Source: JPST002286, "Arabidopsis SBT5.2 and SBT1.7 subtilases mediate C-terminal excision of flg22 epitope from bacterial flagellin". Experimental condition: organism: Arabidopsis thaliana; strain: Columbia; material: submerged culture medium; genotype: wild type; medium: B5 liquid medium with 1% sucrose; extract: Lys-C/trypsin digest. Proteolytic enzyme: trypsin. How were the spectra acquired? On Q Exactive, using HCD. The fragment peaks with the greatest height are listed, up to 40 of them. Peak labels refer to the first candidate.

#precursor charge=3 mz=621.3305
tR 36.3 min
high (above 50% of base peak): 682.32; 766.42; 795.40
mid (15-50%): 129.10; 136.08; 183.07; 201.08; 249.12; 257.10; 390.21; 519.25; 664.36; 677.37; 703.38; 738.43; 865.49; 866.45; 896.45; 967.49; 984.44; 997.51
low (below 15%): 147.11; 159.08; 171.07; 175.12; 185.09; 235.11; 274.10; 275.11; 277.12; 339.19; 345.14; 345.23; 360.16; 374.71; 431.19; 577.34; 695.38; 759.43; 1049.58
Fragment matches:
  175.12 y1
  390.21 y4
  519.25 y5
  682.32 y6
  795.40 y7
  896.45 y8
  997.51 y9
  695.38 b7
  766.42 b8
  865.49 b9
  677.37 b7-18
  339.19 b7-18^2
  374.71 b8-18^2
  1049.58 b11-18
  738.43 a8
  159.08 internal-SA
  185.09 internal-PS
  345.14 internal-EASG
  136.08 imm. Y
Matches:
1) RIPPSGSAVTTLYEASGR	confident, 99%
PTMs: none
Theoretical neutral mass: 1860.9694 Da
Explained intensity: 59%
Cleavages seen: 9 of 17
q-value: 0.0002
Precursor neutral mass: 1860.970 Da